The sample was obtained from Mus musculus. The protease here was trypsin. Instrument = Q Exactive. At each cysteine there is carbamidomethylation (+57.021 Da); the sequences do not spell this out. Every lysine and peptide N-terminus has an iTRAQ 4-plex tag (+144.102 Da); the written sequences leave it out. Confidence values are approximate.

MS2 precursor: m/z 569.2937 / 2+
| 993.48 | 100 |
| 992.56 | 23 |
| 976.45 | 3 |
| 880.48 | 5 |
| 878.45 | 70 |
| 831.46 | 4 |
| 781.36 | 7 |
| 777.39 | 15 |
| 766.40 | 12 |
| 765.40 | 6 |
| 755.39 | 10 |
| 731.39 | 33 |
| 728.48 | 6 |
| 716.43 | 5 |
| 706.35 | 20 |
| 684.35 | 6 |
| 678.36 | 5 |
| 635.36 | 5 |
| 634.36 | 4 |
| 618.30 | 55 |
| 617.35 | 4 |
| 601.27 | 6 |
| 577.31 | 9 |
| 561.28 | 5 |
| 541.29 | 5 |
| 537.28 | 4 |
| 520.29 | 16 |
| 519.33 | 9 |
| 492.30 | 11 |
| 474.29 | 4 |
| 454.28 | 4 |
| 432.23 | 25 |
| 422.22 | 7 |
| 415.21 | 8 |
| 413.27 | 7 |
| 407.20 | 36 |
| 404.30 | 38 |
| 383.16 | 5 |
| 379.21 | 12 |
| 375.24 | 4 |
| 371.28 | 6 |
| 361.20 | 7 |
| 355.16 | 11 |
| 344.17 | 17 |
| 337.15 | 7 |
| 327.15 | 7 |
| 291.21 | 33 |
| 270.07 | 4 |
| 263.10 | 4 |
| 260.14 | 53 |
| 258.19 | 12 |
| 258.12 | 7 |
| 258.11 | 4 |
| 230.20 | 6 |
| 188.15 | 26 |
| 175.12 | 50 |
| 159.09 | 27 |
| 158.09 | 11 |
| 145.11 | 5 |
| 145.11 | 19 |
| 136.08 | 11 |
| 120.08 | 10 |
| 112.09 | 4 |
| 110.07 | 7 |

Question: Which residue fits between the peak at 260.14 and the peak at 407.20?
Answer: Taking the difference yields 147.06, in agreement with phenylalanine (F), residue mass 147.07.

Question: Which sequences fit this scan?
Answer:
* DFIGEAWR [99%]

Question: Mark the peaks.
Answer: immonium R-NH3 at 112.09 | immonium F at 120.08 | intact tag at 145.11 | y1-NH3 at 158.09 | immonium W at 159.09 | y1 at 175.12 | internal GEA at 258.11 | internal AW at 258.12 | b1 at 260.14 | y2-NH3 at 344.17 | y2 at 361.20 | a2 at 379.21 | b2 at 407.20 | y3-NH3 at 415.21 | y3 at 432.23 | a3 at 492.30 | b3 at 520.29 | y4 at 561.28 | b4 at 577.31 | y5-NH3 at 601.27 | y5 at 618.30 | a5 at 678.36 | b5 at 706.35 | y6 at 731.39 | b6 at 777.39 | y7 at 878.45

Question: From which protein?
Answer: L-threonine aldolase (Tha1, Q6XPS7), residues 257 to 264.